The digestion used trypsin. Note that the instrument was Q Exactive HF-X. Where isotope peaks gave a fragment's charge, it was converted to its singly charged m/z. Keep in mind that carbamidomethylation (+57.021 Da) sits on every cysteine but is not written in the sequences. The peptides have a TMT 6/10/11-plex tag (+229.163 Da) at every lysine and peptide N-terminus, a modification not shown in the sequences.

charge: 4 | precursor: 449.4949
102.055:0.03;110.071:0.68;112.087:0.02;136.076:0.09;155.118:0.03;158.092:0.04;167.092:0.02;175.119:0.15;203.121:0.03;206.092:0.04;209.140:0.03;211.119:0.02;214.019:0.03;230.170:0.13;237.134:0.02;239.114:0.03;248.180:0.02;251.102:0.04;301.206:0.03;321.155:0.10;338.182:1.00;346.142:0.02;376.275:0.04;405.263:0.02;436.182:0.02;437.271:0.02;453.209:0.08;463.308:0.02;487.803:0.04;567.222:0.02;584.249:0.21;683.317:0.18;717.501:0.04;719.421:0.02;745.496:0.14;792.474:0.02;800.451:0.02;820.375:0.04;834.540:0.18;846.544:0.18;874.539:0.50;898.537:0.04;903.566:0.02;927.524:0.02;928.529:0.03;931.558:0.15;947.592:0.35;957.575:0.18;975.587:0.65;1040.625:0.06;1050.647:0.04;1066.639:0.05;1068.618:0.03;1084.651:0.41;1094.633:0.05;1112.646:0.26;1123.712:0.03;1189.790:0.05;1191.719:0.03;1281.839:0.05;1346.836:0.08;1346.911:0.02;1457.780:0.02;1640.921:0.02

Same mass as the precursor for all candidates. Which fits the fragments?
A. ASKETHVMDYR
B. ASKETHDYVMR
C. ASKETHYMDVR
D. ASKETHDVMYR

A. Matching the b and y ions to the spectrum gives 12 for A, 9 for B, 8 for C and 10 for D.

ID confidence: firm, 99%
Fragment matches:
mz,ion
102.055,imm(E)
110.071,imm(H)
112.087,imm(R-NH3)
136.076,imm(Y)
158.092,y1-NH3
175.119,y1
209.140,HV-CO internal
211.119,TH-CO internal
230.170,cleaved tag
237.134,HV internal
239.114,TH internal
301.206,b1
321.155,y2-NH3
338.182,y2
346.142,VMD internal
436.182,y3-NH3
453.209,y3
567.222,y4-NH3
584.249,y4
683.317,y5
717.501,a3
745.496,b3
820.375,y6
846.544,a4
874.539,b4
947.592,a5
957.575,b5-H2O
975.587,b5
1084.651,a6
1094.633,b6-H2O
1112.646,b6
1457.780,b9